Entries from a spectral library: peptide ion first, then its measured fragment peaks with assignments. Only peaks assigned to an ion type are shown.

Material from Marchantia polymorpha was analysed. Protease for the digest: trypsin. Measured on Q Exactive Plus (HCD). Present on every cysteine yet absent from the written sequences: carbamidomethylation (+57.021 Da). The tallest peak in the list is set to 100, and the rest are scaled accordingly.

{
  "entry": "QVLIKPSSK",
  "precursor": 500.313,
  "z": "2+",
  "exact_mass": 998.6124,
  "mz_array": [101.0713, 129.1022, 130.0861, 147.1125, 200.1389, 210.1231, 211.1087, 216.1335, 228.1339, 234.1436, 242.1863, 321.1762, 323.2062, 324.1901, 341.2192, 386.7492, 400.2158, 418.2288, 427.2603, 437.2762, 491.3073, 491.8027, 528.3129, 546.3229, 641.3998, 659.4074, 754.4778, 772.4914, 871.5592],
  "intensity_array": [6, 42, 13, 23, 45, 24, 6, 4, 21, 10, 6, 5, 9, 11, 6, 16, 11, 67, 6, 4, 100, 87, 11, 42, 13, 29, 5, 60, 4],
  "label": ["a1+", "y1-H2O+", "y1-NH3+", "y1+", "a2+", "b2-H2O+", "b2-NH3+", "y2-H2O+", "b2+", "y2+", "int(IK)", "y3+", "b3-H2O+", "b3-NH3+", "b3+", "y7++", "y4-H2O+", "y4+", "b8++", "b4-NH3+", "precursor-H2O++", "precursor-NH3++", "y5-H2O+", "y5+", "y6-H2O+", "y6+", "y7-H2O+", "y7+", "y8+"]
}
How sure: 99%

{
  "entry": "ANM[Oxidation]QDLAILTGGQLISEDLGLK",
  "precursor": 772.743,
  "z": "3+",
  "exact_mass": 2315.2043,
  "mz_array": [101.0711, 129.1017, 130.0861, 147.1122, 159.0756, 169.0604, 186.0867, 187.1427, 197.1277, 199.1799, 215.1384, 216.0967, 227.1752, 243.1077, 299.1696, 317.2173, 333.1211, 344.1553, 356.1905, 430.3004, 545.3270, 549.3094, 576.2036, 661.2908, 672.2628, 674.3662, 689.2868, 742.3109, 760.3258, 761.4069, 845.4109, 855.3943, 856.3737, 873.4100, 874.4884, 969.4643, 986.4944, 987.5702, 1098.5946, 1172.6444, 1229.6670, 1330.7183],
  "intensity_array": [10, 6, 9, 20, 10, 5, 14, 6, 7, 9, 11, 6, 5, 17, 6, 21, 7, 20, 6, 23, 15, 7, 8, 5, 10, 18, 17, 6, 59, 100, 6, 5, 20, 48, 100, 7, 12, 44, 6, 17, 35, 26],
  "label": ["Imm-Q", "y1-H2O+", "y1-NH3+", "y1+", "int(TG)", "b2-NH3+", "b2+", "int(LT-CO)", "int(LT-H2O)", "int(IL-CO)", "int(LT)", "int(TGG)", "int(IL)", "int(GGQ)", "int(GQL)", "y3+", "b3+", "int(TGGQ)", "int(GGQL)", "y4+", "y5+", "y10-H2O++", "b5+", "a6+", "b6-NH3+", "y6+", "b6+", "b7-H2O+", "b7+", "y7+", "a8+", "b8-H2O+", "b8-NH3+", "b8+", "y8+", "b9-NH3+", "b9+", "y9+", "y10-NH3+", "y11+", "y12+", "y13+"]
}
How sure: 99%

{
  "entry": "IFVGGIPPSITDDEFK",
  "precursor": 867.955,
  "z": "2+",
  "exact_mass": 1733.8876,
  "mz_array": [120.0806, 129.1019, 143.1174, 147.1127, 171.1128, 214.1179, 219.1482, 228.1330, 233.1639, 247.1442, 261.1587, 294.1796, 327.2023, 360.2273, 361.1855, 446.2744, 474.2696, 526.2495, 538.2516, 559.3585, 574.7757, 587.3538, 611.3022, 754.3256, 954.4396, 1051.4832, 1130.5294, 1148.5432, 1261.6234, 1318.6554, 1375.6693, 1474.7500],
  "intensity_array": [8, 2, 5, 2, 3, 2, 2, 4, 12, 2, 19, 3, 5, 3, 5, 11, 17, 2, 2, 12, 21, 6, 4, 3, 3, 7, 5, 100, 2, 3, 7, 4],
  "label": ["Imm-F", "y1-H2O+", "int(GI-CO)", "y1+", "int(GI)", "int(VGG)", "int(FV-CO)", "int(GGI)", "a2+", "int(FV)", "b2+", "y2+", "int(VGGI)", "b3+", "int(FVGG)", "a5+", "b5+", "y9++", "y4+", "a6+", "y10++", "b6+", "int(PPSITD)", "y6+", "y8+", "y9+", "y10-H2O+", "y10+", "y11+", "y12+", "y13+", "y14+"]
}
How sure: 99%

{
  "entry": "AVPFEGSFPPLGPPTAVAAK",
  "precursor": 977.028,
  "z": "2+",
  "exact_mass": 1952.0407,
  "mz_array": [120.0807, 129.1020, 143.1171, 147.1122, 171.1125, 217.1325, 218.1484, 245.1276, 268.1648, 289.1860, 374.1694, 388.2550, 431.1904, 518.2233, 544.2703, 559.8303, 657.3926, 665.2885, 670.3167, 688.3208, 754.4446, 811.4640, 817.3885, 835.3953, 882.9589, 891.9689, 1021.6009, 1029.4897, 1100.6399, 1118.6527, 1265.7247, 1352.7374, 1409.7708],
  "intensity_array": [3, 4, 2, 4, 3, 7, 3, 8, 3, 6, 16, 2, 11, 5, 2, 13, 1, 9, 1, 3, 10, 11, 5, 6, 3, 12, 13, 2, 3, 100, 7, 4, 9],
  "label": ["Imm-F", "y1-H2O+", "a2+", "y1+", "b2+", "int(PF-CO)", "y2+", "int(PF)", "b3+", "y3+", "int(PFE)", "y4+", "int(PFEG)", "int(PFEGS)", "b5+", "y12++", "y7+", "int(PFEGSF)", "b7-H2O+", "b7+", "y8+", "y9+", "b8-H2O+", "b8+", "y18-H2O++", "y18++", "y11+", "b10+", "y12-H2O+", "y12+", "y13+", "y14+", "y15+"]
}
How sure: 99%

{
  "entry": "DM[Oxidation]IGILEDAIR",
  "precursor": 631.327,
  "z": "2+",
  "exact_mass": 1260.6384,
  "mz_array": [175.1181, 199.0706, 263.0687, 288.2014, 359.2388, 376.1510, 415.1628, 433.1748, 474.2640, 518.2632, 546.2556, 599.3246, 603.3095, 716.3910, 829.4764, 886.4969, 999.5782],
  "intensity_array": [13, 7, 100, 4, 14, 7, 3, 18, 11, 4, 4, 10, 16, 54, 20, 97, 56],
  "label": ["y1+", "b2-CH4SO+", "b2+", "y2+", "y3+", "b3+", "b4-H2O+", "b4+", "y4+", "a5+", "b5+", "precursor-CH4SO++", "y5+", "y6+", "y7+", "y8+", "y9+"]
}
How sure: 99%

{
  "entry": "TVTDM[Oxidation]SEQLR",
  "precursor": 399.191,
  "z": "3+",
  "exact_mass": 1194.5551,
  "mz_array": [101.0714, 112.0868, 173.1282, 175.1186, 183.1123, 201.1232, 288.2022, 350.1009, 364.1155, 390.1866, 447.7039, 489.2229, 632.3356, 715.3693, 779.3654],
  "intensity_array": [13, 2, 100, 19, 3, 14, 8, 3, 3, 4, 6, 4, 6, 3, 3],
  "label": ["Imm-Q", "Imm-R-NH3", "a2+", "y1+", "b2-H2O+", "b2+", "y2+", "int(DM[Oxidation]S)", "int(TDM[Oxidation])", "y6++", "y7++", "y8-H2O++", "y5+", "y6-CH4SO+", "y6+"]
}
How sure: 95%